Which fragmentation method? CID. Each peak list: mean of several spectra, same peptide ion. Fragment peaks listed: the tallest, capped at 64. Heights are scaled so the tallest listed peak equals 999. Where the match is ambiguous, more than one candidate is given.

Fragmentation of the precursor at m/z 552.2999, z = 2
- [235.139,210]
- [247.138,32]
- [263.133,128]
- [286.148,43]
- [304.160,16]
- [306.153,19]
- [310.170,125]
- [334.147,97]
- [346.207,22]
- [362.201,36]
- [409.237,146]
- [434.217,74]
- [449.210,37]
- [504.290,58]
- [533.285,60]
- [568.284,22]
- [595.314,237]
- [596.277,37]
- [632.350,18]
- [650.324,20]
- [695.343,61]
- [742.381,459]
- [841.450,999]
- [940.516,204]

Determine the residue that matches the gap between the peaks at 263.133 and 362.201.
A difference of 99.068 is observed; it matches valine (V), residue mass 99.068.

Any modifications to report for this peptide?
No modification to report.

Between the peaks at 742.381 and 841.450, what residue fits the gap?
The distance between the peaks is 99.069, which fits the residue mass of valine (V), 99.068.

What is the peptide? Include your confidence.
YVVFWVYK (confidence 99%)

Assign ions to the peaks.
841.45 -> y6, 742.38 -> y5, 595.31 -> y4, 235.14 -> a2, 940.52 -> y7, 409.24 -> y3, 263.13 -> b2, 310.17 -> y2, 334.15 -> int FW, 695.34 -> b5, 286.15 -> int WV, 596.28 -> int FWVY, 449.21 -> int WVY, 362.20 -> b3, 247.14 -> int VF, 346.21 -> int VVF, 306.15 -> int FW-28

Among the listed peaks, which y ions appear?
y2, y3, y4, y5, y6 and y7.